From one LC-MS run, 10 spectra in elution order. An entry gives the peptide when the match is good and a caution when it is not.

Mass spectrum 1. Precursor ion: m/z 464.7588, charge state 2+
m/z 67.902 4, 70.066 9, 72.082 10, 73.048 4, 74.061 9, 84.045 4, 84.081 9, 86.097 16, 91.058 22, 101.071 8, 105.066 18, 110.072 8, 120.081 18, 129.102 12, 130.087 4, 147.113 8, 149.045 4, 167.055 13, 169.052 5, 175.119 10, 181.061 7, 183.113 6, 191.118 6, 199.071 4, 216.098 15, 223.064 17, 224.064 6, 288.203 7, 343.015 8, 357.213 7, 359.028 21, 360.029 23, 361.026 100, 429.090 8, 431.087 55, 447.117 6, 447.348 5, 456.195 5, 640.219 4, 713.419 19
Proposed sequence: SQPLVQEK, moderate, 80%
Neutral mass: 927.503 Da
Peak assignments: 713.42 y6; 86.10 imm L/I; 216.10 b2; 129.10 y1-H2O; 72.08 imm V; 84.08 imm K-NH3; 70.07 imm P; 147.11 y1; 101.07 imm Q; 357.21 y6++; 130.09 y1-NH3; 84.05 imm E-H2O; 199.07 b2-NH3

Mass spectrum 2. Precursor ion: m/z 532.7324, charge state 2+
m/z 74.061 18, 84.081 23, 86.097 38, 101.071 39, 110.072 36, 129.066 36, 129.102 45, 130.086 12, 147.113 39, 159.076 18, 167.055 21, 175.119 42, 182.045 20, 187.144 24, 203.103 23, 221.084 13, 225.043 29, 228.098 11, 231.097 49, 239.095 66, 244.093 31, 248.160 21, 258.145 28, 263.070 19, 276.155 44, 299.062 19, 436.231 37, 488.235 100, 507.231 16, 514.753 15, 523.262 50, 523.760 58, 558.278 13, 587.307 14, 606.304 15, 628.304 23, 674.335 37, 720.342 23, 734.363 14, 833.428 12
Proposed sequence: GADM(+15.99)SVPDEK, very high, 99%
Modified residues: oxidation on M4
Molecular formula: C42H69N11O19S
Protein match: Rabankyrin-5 (ANKFY1, Q9P2R3)
Position in protein: 678-687
Organism: Homo sapiens
Neutral mass: 1063.450 Da
Stretches of unproven order: G1-A2, P7-D8
Peak assignments: 488.24 y4; 129.10 y1-H2O; 276.16 y2; 101.07 a2; 147.11 y1; 674.34 y6; 129.07 b2; 244.09 b3; 258.15 y2-H2O; 84.08 imm K-NH3; 587.31 y5; 130.09 y1-NH3

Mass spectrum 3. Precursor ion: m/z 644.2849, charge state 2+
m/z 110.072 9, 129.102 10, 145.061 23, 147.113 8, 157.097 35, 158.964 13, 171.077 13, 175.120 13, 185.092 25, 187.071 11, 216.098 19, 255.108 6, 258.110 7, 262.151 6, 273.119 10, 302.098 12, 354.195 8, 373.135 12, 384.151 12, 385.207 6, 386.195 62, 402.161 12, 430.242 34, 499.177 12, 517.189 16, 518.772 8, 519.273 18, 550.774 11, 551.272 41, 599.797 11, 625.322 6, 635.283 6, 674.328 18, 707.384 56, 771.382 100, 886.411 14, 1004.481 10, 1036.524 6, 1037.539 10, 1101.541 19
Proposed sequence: SGAGEDPPM(+15.99)PASR, very high, 99%
Modified residues: oxidation on M9
Molecular formula: C51H82N16O21S
Protein match: Transforming acidic coiled-coil-containing protein 3 (TACC3, Q9Y6A5)
Position in protein: 388-400
Organism: Homo sapiens
Neutral mass: 1286.555 Da
Stretches of unproven order: S1-G2, P8-M9, P10-A11
Peak assignments: 771.38 y7; 386.20 y7++; 707.38 y7-CH4SO; 430.24 y4; 145.06 b2; 216.10 b3; 674.33 y6; 517.19 b6; 886.41 y8; 175.12 y1; 499.18 b6-H2O; 302.10 int(GED); 373.14 int(AGED); 384.15 b5-H2O; 402.16 b5; 187.07 int(GE); 273.12 b4; 354.20 y7-CH4SO++; 258.11 int(AGE); 255.11 b4-H2O; 262.15 y2; 635.28 precursor-H2O++

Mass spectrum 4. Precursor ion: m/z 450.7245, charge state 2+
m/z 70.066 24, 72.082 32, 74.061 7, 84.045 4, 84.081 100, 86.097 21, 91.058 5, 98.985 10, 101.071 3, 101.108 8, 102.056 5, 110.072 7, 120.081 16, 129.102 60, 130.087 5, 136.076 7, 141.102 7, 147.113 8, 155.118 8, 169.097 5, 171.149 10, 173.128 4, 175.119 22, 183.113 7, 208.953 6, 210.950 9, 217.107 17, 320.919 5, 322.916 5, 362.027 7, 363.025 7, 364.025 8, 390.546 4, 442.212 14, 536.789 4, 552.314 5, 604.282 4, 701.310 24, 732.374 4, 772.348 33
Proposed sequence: KAC(+45.99)TYIR, very high, 99%
Modified residues: methylthio (MMTS) blocking on C3
Molecular formula: C38H65N11O10S2
Protein match: Dolichyl-diphosphooligosaccharide--protein glycosyltransferase subunit 2 (RPN2, P04844)
Position in protein: 70-76
Organism: Homo sapiens
Neutral mass: 899.434 Da
Stretches of unproven order: T4-I6
Peak assignments: 84.08 imm K-NH3; 772.35 y6; 701.31 y5; 175.12 y1; 86.10 imm L/I; 442.21 precursor-NH3++; 101.11 a1; 74.06 imm T; 136.08 imm Y; 183.11 b2-NH3; 552.31 y4

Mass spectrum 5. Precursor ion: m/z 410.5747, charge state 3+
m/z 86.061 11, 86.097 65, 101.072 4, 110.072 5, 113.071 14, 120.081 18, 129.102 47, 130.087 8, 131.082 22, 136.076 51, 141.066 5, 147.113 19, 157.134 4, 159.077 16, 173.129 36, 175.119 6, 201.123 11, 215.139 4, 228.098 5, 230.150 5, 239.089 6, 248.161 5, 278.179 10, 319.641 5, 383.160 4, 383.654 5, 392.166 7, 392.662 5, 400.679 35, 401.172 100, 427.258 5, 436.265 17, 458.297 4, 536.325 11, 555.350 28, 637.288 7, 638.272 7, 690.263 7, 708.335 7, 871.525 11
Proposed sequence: GTSISTKPPLTK, very high, 99%
Modified residues: none
Molecular formula: C54H96N14O18
Protein match: Replication factor C subunit 4 (RFC4, P35249)
Position in protein: 7-18
Organism: Homo sapiens
Neutral mass: 1228.702 Da
Stretches of unproven order: G1-T2, S3-I4, S5-K7, P9-L10
Peak assignments: 86.10 imm L/I; 129.10 y1-H2O; 555.35 y5; 131.08 a2; 147.11 y1; 436.27 y8++; 159.08 b2; 871.53 y8; 536.33 y10++; 278.18 y5++; 130.09 y1-NH3; 141.07 b2-H2O; 228.10 b3-H2O; 230.15 y2-H2O; 248.16 y2; 427.26 y8-H2O++; 458.30 y4

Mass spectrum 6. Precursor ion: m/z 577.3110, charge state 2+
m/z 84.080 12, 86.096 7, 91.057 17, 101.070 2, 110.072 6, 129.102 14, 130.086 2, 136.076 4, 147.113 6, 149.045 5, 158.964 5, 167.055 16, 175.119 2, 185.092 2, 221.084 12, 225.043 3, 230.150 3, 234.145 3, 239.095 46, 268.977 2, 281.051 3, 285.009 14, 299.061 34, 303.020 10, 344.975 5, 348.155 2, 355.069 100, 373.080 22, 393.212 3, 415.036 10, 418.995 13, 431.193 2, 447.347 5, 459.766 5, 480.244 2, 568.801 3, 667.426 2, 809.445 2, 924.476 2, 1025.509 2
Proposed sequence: KTDYEVLASK, high, 90%
Modified residues: none
Molecular formula: C51H84N12O18
Protein match: Diacylglycerol kinase epsilon (DGKE, P52429)
Position in protein: 203-212
Organism: Homo sapiens
Neutral mass: 1152.607 Da
Stretches of unproven order: Y4-A8
Peak assignments: 129.10 y1-H2O; 84.08 imm K-NH3; 86.10 imm L/I; 147.11 y1; 136.08 imm Y; 230.15 b2; 234.15 y2; 568.80 precursor-NH3++; 1025.51 y9; 130.09 y1-NH3; 809.45 y7; 924.48 y8

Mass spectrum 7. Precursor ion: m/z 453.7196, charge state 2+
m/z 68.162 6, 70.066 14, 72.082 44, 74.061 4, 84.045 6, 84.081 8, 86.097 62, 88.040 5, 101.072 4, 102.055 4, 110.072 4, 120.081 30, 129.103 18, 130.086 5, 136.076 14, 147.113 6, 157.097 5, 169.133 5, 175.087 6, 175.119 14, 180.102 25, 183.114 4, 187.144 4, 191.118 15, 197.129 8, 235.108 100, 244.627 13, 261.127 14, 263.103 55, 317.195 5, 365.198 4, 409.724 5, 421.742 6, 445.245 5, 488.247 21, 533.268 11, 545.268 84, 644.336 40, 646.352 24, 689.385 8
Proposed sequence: DFVGPSER, very high, 99%
Modified residues: none
Molecular formula: C39H59N11O14
Protein match: Thyroid hormone receptor-associated protein 3 (THRAP3, Q9Y2W1)
Position in protein: 818-825
Organism: Homo sapiens
Neutral mass: 905.425 Da
Stretches of unproven order: D1-F2, P5-E7
Peak assignments: 235.11 a2; 545.27 y5; 263.10 b2; 72.08 imm V; 644.34 y6; 120.08 imm F; 488.25 y4; 129.10 int(VG-CO); 175.12 y1; 70.07 imm P; 244.63 y4++; 84.05 imm E-H2O; 88.04 a1; 157.10 int(VG); 102.06 imm E

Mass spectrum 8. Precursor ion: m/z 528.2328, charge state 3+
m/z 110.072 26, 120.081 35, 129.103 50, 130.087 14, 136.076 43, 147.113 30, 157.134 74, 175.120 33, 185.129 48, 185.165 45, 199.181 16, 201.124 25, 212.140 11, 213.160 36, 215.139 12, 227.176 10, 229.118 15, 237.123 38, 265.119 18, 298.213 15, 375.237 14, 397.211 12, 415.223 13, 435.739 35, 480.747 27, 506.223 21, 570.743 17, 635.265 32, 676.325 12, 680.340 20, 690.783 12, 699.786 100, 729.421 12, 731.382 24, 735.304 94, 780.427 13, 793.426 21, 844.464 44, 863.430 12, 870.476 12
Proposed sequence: LAEEESC(+45.99)REDVTR, very high, 99%
Modified residues: methylthio (MMTS) blocking on C7
Molecular formula: C61H103N19O26S2
Protein match: Golgi apparatus protein 1 (GLG1, Q92896)
Position in protein: 112-124
Organism: Homo sapiens
Neutral mass: 1581.677 Da
Stretches of unproven order: S6-D10, V11-T12
Peak assignments: 699.79 y11++; 735.30 y12++; 157.13 a2; 185.13 b2; 237.12 y4-NH3++; 175.12 y1; 635.27 y10++; 201.12 int(VT); 506.22 y8++; 570.74 y9++; 375.24 y3; 690.78 y11-H2O++

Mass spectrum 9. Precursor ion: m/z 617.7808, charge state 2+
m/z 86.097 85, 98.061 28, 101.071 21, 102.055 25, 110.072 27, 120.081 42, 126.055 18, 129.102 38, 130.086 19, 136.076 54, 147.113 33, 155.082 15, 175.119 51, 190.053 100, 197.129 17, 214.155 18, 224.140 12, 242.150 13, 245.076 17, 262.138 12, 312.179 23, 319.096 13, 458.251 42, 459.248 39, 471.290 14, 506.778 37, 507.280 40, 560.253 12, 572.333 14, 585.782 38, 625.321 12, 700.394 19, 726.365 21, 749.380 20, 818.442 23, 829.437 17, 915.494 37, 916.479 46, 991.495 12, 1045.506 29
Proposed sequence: (+42.01)-M(+15.99)ESEQLFHR, very high, 99%
Modified residues: acetylation on the N-terminus and oxidation on M1
Molecular formula: C52H79N15O18S
Protein match: H(+)/Cl(-) exchange transporter 3 (CLCN3, P51790)
Position in protein: 1-9
Organism: Homo sapiens
Neutral mass: 1233.547 Da
Stretches of unproven order: none
Peak assignments: 190.05 b1; 86.10 imm L/I; 175.12 y1; 916.48 y7; 120.08 imm F; 459.25 y3; 585.78 precursor-CH4SO++; 1045.51 y8; 110.07 imm H; 102.06 imm E; 312.18 y2; 101.07 imm Q; 700.39 y5; 214.16 int(QL-CO); 829.44 y6; 572.33 y4; 242.15 int(QL); 319.10 b2

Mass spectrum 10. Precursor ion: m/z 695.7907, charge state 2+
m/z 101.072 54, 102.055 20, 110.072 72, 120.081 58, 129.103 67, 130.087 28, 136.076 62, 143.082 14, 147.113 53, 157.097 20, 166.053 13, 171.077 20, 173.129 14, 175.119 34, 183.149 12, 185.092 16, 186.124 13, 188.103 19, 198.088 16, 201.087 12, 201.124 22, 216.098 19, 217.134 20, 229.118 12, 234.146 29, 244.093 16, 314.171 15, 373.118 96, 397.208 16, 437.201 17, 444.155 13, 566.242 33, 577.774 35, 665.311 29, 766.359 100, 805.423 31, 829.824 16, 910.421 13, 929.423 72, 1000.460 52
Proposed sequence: ENM(+15.99)AYTVEC(+45.99)LR, very high, 99%
Modified residues: oxidation on M3 and methylthio (MMTS) blocking on C9
Molecular formula: C56H91N15O20S3
Protein match: Cytochrome b-c1 complex subunit 2, mitochondrial (UQCRC2, P22695)
Position in protein: 117-127
Organism: Homo sapiens
Neutral mass: 1389.567 Da
Stretches of unproven order: E1-N2, C9-L10
Peak assignments: 766.36 y6; 373.12 b3-H2O; 929.42 y7; 136.08 imm Y; 1000.46 y8; 175.12 y1; 566.24 y4; 665.31 y5; 201.12 int(TV); 102.06 a1; 216.10 a2; 437.20 y3; 244.09 b2; 173.13 int(TV-CO); 444.16 b4-H2O; 229.12 int(VE)

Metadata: The sample was obtained from Homo sapiens. Experimental condition: strain: HEK293T; material: cells (anti-FLAG immunoprecipitate); treatment: empty vector control; time: 48 h after transfection; extract: glycine eluate, trypsin digest. The proteins had been digested by trypsin. Mass spectrometer: Q Exactive. Fragmentation method: HCD.